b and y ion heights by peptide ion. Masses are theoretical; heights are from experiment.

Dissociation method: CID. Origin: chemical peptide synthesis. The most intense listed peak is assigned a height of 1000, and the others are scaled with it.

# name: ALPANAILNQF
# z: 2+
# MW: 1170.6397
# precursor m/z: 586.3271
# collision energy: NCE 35
          mz       I(rel)          ion
      166.09           22           y1
      185.13           25           b2
      282.18           19           b3
      294.14           95           y2
      353.22           73           b4
      408.19          452           y3
      467.26          207           b5
      521.27         1000           y4
      538.30          606           b6
      634.36          889           y5
      651.38          852           b7
      705.39          127           y6
      764.47          467           b8
      819.44          157           y7
      878.51           98           b9
      890.47            7           y8
      987.53          103           y9
     1006.57          208          b10
     1100.61            1          y10

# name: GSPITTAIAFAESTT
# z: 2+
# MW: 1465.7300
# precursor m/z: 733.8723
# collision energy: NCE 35
          mz       I(rel)          ion
      221.11            9           y2
      242.11            8           b3
      308.15           39           y3
      355.20           89           b4
      437.19          129           y4
      456.25           69           b5
      508.22          678           y5
      557.29          171           b6
      628.33          194           b7
      655.29          520           y6
      726.33          113           y7
      741.41          168           b8
      812.45          577           b9
      839.41          207           y8
      910.45          304           y9
      959.52         1000          b10
     1011.50          106          y10
     1030.56          281          b11
     1112.55          225          y11
     1159.60          205          b12
     1225.63            5          y12
     1246.63           35          b13
     1322.68            3          y13
     1347.68           17          b14
     1409.72            1          y14

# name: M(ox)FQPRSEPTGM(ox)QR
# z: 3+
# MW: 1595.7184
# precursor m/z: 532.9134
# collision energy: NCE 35
          mz       I(rel)          ion
      175.12           16           y1
      225.61            3         y3^2
      254.12           10         y4^2
      295.11          113           b2
      303.18           13           y2
      338.67           13         b5^2
      353.17          338         y6^2
      382.18           15         b6^2
      417.69            8         y7^2
      423.17          235           b3
      446.70          261         b7^2
      450.21           11           y3
      461.21            9         y8^2
      495.23           39         b8^2
      507.23           99           y4
      539.26           11         y9^2
      545.75           26         b9^2
      574.26            9        b10^2
      587.79         1000        y10^2
      608.28           60           y5
      647.78            9        b11^2
      651.81          498        y11^2
      676.32            9           b5
      705.33          297           y6
      725.35          122        y12^2
      763.36            7           b6
      834.38            4           y7
      892.40          148           b7
      921.41            5           y8
      989.45            1           b8
     1090.50            1           b9
     1147.52            1          b10
     1174.56            1          y10
     1294.56            1          b11

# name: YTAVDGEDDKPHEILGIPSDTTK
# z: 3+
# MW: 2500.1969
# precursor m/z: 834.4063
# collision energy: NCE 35
          mz       I(rel)          ion
      248.16            6           y2
      265.12           32           b2
      276.14            1         y5^2
      336.16           39           b3
      349.21           44           y3
      381.21            3         y7^2
      435.22           52           b4
      464.24           11           y4
      466.26           12         y9^2
      550.25          102           b5
      551.27           32           y5
      587.32           13        y11^2
      596.26            3        b11^2
      607.27           13           b6
      648.32          688           y6
      655.85           60        y12^2
      664.79           64        b12^2
      704.38          110        y13^2
      729.31          274        b13^2
      736.31           39           b7
      761.40          100           y7
      768.43          344        y14^2
      785.85          436        b14^2
      818.43          626           y8
      825.94           86        y15^2
      842.40           63        b15^2
      851.34           34           b8
      870.91          206        b16^2
      883.45          134        y16^2
      927.45          396        b17^2
      931.51          355           y9
      966.37          116           b9
      976.48          704        y18^2
     1034.00         1000        y19^2
     1044.59          156          y10
     1077.01           92        b20^2
     1083.53          329        y20^2
     1094.46           41          b10
     1119.05          615        y21^2
     1127.53           17        b21^2
     1169.57           34        y22^2
     1173.64           65          y11
     1178.05           12        b22^2
     1191.52           12          b11
     1310.70           17          y12
     1328.58           13          b12
     1407.75           55          y13
     1457.62            5          b13
     1535.84            4          y14
     1570.70            2          b14
     1650.87            6          y15
     1683.79            4          b15
     1740.81            1          b16
     1853.89            7          b17

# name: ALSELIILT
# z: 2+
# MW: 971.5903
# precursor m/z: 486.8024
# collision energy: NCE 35
          mz       I(rel)          ion
      185.13           26           b2
      233.15           51           y2
      272.16            3           b3
      346.23          365           y3
      401.20           38           b4
      459.32           84           y4
      514.29           67           b5
      572.40           10           y5
      627.37         1000           b6
      701.44            6           y6
      740.46           90           b7
      788.48           22           y7
      853.54          145           b8

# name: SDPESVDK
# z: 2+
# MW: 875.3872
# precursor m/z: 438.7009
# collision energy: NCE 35
          mz       I(rel)          ion
      147.11            6           y1
      203.07          193           b2
      224.62            1         y4^2
      262.14            7           y2
      289.15            1         y5^2
      300.12            3           b3
      337.67         1000         y6^2
      361.21            4           y3
      395.18           12         y7^2
      448.24           14           y4
      516.19            1           b5
      577.28           12           y5
      615.26            4           b6
      674.34          530           y6
      730.29           13           b7
      789.36            2           y7

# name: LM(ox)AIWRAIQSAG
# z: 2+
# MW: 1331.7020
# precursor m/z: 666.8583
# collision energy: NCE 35
          mz       I(rel)          ion
      234.11           25           y3
      261.13           31           b2
      332.16           46           b3
      362.17          101           y4
      394.22            9         b6^2
      445.25           61           b4
      475.25           30           y5
      486.28           33         b8^2
      501.28           14         y9^2
      546.29           31           y6
      550.31          353         b9^2
      593.82          426        b10^2
      610.32           56        y11^2
      629.34         1000        b11^2
      631.33          112           b5
      702.39           66           y7
      787.43           60           b6
      858.47           80           b7
      888.47          174           y8
      971.55          420           b8
     1001.55           49           y9
     1072.59          115          y10
     1099.61          203           b9
     1186.64            5          b10

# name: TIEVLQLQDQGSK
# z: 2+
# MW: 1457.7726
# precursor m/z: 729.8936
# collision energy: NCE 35
          mz       I(rel)          ion
      215.14           60           b2
      234.14           27           y2
      291.17          177           y3
      331.66            2         y6^2
      344.18          221           b3
      388.20            6         y7^2
      419.22          154           y4
      443.25          389           b4
      452.23           42         y8^2
      508.77           29         y9^2
      534.25          771           y5
      556.33          434           b5
      558.31           37        y10^2
      622.83          595        y11^2
      662.31          955           y6
      684.39          409           b6
      775.39          912           y7
      797.48          586           b7
      903.45         1000           y8
      925.54          445           b8
     1016.54          796           y9
     1040.56          183           b9
     1115.61          338          y10
     1168.62          286          b10
     1225.64           97          b11
     1244.65          369          y11
     1312.67          145          b12

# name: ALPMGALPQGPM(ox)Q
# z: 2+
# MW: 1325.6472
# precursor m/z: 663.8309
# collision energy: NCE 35
          mz       I(rel)          ion
      282.18            7           b3
      294.11            5           y2
      391.16           21           y3
      413.22           33           b4
      448.19          109           y4
      470.24           27           b5
      541.28          747           b6
      576.24           24           y5
      654.36          754           b7
      673.30         1000           y6
      751.42            9           b8
      786.38          763           y7
      857.42           16           y8
      879.48           93           b9
      914.44           89           y9
      936.50           21          b10
     1033.55            2          b11
     1045.48            2          y10
     1142.53            6          y11
     1180.59           37          b12

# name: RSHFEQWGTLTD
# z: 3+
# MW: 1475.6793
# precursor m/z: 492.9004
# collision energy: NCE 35
          mz       I(rel)          ion
      134.04            1           y1
      191.10            3         b3^2
      235.09          167           y2
      244.14            7           b2
      264.64           18         b4^2
      329.16           54         b5^2
      348.18           33           y3
      381.20           26           b3
      393.19          126         b6^2
      486.23           25         b7^2
      506.25           11           y5
      514.74           43         b8^2
      528.27            5           b4
      565.26          160         b9^2
      617.28            6        y10^2
      621.80          425        b10^2
      657.31           11           b5
      672.33         1000        b11^2
      692.33           16           y6
      785.37           19           b6
      820.38            2           y7
      971.45            1           b7
     1028.47            1           b8
     1129.52            1           b9

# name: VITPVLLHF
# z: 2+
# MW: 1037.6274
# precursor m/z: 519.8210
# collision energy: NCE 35
          mz       I(rel)          ion
      166.09           20           y1
      213.16          366           b2
      265.16            2         y4^2
      303.15           26           y2
      314.21          389           b3
      363.22           57         y6^2
      411.26            4           b4
      413.74          547         y7^2
      416.23           28           y3
      437.28           63         b8^2
      470.29           11         y8^2
      510.33           51           b5
      529.31           24           y4
      623.41           23           b6
      628.38           19           y5
      725.43          705           y6
      736.50           23           b7
      826.48         1000           y7
      873.56           39           b8
      939.57            9           y8

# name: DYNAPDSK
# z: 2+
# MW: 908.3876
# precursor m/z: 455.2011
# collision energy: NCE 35
          mz       I(rel)          ion
      147.11           18           y1
      234.14           51           y2
      259.13           10         y5^2
      279.10          177           b2
      316.16            8         y6^2
      349.17           13           y3
      393.14           97           b3
      397.69           49         y7^2
      446.22         1000           y4
      464.18           82           b4
      517.26          182           y5
      561.23           16           b5
      631.30          495           y6
      676.26           27           b6
      763.29           17           b7
      794.37            6           y7

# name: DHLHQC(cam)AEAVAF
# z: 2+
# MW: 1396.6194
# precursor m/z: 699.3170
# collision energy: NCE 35
          mz       I(rel)          ion
      237.12           19           y2
      253.09            3           b2
      336.19            8           y3
      366.18            3           b3
      396.17            2         b6^2
      407.23            7           y4
      431.68           12         b7^2
      496.21           62         b8^2
      503.24           11           b4
      516.73            4         y9^2
      531.72          690         b9^2
      536.27            8           y5
      573.27           41        y10^2
      581.26         1000        b10^2
      616.78          964        b11^2
      631.29           13           b5
      641.80           16        y11^2
      767.34            4           y7
      791.33           10           b6
      862.36           21           b7
      895.40            7           y8
      991.41           43           b8
     1032.46            4           y9
     1062.44           66           b9
     1145.54            6          y10
     1161.51           66          b10
     1232.55            4          b11

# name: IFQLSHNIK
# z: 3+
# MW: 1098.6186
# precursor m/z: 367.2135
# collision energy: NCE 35
          mz       I(rel)          ion
      147.11           16           y1
      256.15           13         y4^2
      261.16          154           b2
      299.67           27         y5^2
      356.21           75         y6^2
      374.24           11           y3
      389.22           22           b3
      420.24          641         y7^2
      420.72          641         b7^2
      493.77         1000         y8^2
      502.30           11           b4
      511.30           21           y4
      589.33            1           b5
      598.33           24           y5
      711.41           30           y6
      726.39            1           b6
      839.47            1           y7
      840.44            6           b7